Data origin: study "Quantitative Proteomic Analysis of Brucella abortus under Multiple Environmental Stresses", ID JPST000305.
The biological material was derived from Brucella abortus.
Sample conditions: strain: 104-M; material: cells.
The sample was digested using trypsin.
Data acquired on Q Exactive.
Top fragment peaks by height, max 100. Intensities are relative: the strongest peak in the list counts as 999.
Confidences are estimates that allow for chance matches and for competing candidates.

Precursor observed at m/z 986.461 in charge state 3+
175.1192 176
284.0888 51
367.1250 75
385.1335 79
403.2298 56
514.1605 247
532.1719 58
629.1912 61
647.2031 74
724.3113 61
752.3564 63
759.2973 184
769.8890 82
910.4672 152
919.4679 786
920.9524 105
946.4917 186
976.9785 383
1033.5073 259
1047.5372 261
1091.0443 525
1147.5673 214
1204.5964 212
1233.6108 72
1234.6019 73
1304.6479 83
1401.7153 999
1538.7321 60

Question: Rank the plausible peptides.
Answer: EGDTM[Oxidation]NLDIDPTTHPAWTGGSQTLLDR (almost certain, 99%)

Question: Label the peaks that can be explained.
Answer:
175.1192,y1
403.2298,y3
946.4917,y9
1047.5372,y10
1233.6108,y11
1304.6479,y12
1401.7153,y13
769.8890,y14²⁺
919.4679,y17²⁺
976.9785,y18²⁺
1033.5073,y19²⁺
1091.0443,y20²⁺
1147.5673,y21²⁺
1204.5964,y22²⁺
910.4672,y17-H2O²⁺
284.0888,b3-H2O
385.1335,b4-H2O
532.1719,b5-H2O
647.2031,b6-NH3
759.2973,b7-H2O

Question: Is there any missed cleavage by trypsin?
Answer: The peptide contains none.

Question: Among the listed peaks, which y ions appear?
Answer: y1, y3, y9, y10, y11, y12, y13, y14, y17, y18, y19, y20, y21 and y22.